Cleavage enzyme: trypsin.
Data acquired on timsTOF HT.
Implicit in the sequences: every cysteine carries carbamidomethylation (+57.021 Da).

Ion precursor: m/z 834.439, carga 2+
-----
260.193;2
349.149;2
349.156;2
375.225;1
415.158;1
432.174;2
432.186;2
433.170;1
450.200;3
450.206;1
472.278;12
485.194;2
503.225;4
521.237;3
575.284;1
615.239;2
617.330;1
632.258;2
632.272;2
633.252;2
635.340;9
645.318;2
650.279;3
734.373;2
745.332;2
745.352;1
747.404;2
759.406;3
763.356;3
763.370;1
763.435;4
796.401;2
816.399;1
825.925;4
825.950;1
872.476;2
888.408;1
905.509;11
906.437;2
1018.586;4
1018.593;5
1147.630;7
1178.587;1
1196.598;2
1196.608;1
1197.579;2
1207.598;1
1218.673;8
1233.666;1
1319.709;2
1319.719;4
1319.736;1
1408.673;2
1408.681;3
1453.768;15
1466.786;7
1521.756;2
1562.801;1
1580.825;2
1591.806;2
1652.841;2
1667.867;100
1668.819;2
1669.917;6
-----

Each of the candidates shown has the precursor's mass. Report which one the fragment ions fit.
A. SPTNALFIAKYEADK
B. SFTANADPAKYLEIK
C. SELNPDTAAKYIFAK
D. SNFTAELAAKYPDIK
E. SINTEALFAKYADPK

D, that is, SNFTAELAAKYPDIK.

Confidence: 0.99
Ions assigned: y2 260.193, b3 349.149, y3 375.225, b4-H2O 432.186, b4-NH3 433.170, b4 450.200, y4 472.278, b5-H2O 503.225, b5 521.237, y5-H2O 617.330, b6-H2O 632.272, b6-NH3 633.252, y5 635.340, b6 650.279, b7-H2O 745.352, b7 763.356, y6 763.435, b8-H2O 816.399, parent-NH3++ 825.925, b9-NH3 888.408, y8 905.509, y9 1018.593, y10 1147.630, b11-H2O 1178.587, b11 1196.598, y11 1218.673, y12 1319.719, b13 1408.673, y13 1466.786, b14 1521.756, y14-H2O 1562.801, y14 1580.825, parent 1667.867